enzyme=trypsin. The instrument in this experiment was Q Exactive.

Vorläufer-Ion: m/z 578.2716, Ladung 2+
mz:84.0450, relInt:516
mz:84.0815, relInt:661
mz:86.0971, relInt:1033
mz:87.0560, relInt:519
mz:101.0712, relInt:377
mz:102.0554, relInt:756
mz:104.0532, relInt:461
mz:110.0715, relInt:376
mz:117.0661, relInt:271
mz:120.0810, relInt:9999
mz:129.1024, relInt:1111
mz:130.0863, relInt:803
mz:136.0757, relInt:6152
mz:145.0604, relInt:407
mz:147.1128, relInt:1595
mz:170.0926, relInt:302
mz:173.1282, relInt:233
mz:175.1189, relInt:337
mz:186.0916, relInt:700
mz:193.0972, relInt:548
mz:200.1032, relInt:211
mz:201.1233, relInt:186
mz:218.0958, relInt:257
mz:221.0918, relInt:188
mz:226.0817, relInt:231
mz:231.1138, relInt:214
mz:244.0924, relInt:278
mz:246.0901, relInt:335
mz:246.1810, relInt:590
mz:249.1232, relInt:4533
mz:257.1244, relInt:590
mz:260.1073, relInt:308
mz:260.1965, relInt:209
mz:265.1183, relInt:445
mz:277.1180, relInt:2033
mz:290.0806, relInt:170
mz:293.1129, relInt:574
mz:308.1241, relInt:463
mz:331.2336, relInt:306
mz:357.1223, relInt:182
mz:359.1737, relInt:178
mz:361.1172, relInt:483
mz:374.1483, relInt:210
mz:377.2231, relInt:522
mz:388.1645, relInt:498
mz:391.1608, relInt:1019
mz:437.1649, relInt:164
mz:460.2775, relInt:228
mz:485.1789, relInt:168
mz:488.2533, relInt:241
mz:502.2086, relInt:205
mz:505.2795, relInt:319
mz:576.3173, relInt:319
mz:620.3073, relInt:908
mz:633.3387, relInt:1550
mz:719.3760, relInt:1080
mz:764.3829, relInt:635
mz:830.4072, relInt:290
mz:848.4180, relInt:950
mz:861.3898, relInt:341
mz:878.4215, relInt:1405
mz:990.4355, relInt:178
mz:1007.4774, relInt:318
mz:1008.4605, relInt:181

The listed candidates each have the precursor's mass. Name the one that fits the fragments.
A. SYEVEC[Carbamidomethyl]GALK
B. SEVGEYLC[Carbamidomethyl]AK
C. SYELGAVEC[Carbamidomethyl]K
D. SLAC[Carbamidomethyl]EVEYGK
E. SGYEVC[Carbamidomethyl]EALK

Answer: E
Series b and y, matched ions: 3 for A, 2 for B, 1 for C, 2 for D and 10 for E.

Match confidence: confident, 99%
Ion assignments: 84.0450 = immonium E-H2O, 84.0815 = immonium K-NH3, 86.0971 = immonium L/I, 102.0554 = immonium E, 117.0661 = a2, 129.1024 = y1-H2O, 130.0863 = y1-NH3, 136.0757 = immonium Y, 145.0604 = b2, 147.1128 = y1, 260.1965 = y2, 308.1241 = b3, 331.2336 = y3, 361.1172 = C[Carbamidomethyl]EA internal, 437.1649 = b4, 460.2775 = y4, 620.3073 = y5, 719.3760 = y6, 830.4072 = y7-H2O, 848.4180 = y7
Probably co-isolated: FENMGAQMVK/2 at m/z 577.77, with 246.1810 = y2, 277.1180 = b2, 377.2231 = y3, 391.1608 = b3, 505.2795 = y4, 576.3173 = y5, 633.3387 = y6, 764.3829 = y7, 878.4215 = y8